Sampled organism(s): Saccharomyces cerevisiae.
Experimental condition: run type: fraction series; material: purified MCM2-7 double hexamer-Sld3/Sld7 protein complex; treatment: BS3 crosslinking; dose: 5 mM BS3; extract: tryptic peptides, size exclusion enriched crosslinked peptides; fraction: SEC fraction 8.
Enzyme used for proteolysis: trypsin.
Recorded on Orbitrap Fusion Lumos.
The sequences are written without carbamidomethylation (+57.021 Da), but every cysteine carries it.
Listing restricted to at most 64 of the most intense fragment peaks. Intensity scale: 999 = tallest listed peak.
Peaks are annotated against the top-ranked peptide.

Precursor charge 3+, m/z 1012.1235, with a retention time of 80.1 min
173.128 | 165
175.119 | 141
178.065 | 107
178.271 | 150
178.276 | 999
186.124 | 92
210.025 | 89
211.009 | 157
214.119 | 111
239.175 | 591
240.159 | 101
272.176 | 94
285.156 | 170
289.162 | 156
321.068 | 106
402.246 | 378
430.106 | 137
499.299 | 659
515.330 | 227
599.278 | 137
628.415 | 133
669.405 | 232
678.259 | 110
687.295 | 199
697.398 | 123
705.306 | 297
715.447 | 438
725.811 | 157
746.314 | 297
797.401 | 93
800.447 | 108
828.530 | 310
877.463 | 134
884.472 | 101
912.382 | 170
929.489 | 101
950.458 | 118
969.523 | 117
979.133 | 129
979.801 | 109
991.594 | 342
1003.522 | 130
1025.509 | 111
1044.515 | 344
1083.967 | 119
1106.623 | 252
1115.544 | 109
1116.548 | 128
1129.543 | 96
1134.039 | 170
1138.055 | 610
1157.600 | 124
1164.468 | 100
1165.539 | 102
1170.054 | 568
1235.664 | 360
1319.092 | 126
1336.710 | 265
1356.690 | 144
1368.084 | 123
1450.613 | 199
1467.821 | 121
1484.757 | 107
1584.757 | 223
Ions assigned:
y1: 175.12
a2: 186.12
b2: 214.12
b3: 285.16
y3: 402.25
y4: 499.30
y6: 669.41
y7: 800.45
y8: 929.49
y9: 1044.52
y10: 1157.60
b10: 1164.47
y12: 1356.69
y14: 1484.76
Assignment: NVAYIDDEDEEQEGAAQLDEMGLPVQR 0.99
Mods: none
Calculated mass: 3033.3509 Da
Precursor mass error: -0.7 ppm
Backbone bonds with an ion: 13 of 26
Source protein: DNA replication licensing factor MCM2 (MCM2, P29469)
Position in protein: 125-151
Protein's organism: Saccharomyces cerevisiae
Measured neutral mass: 3033.349 Da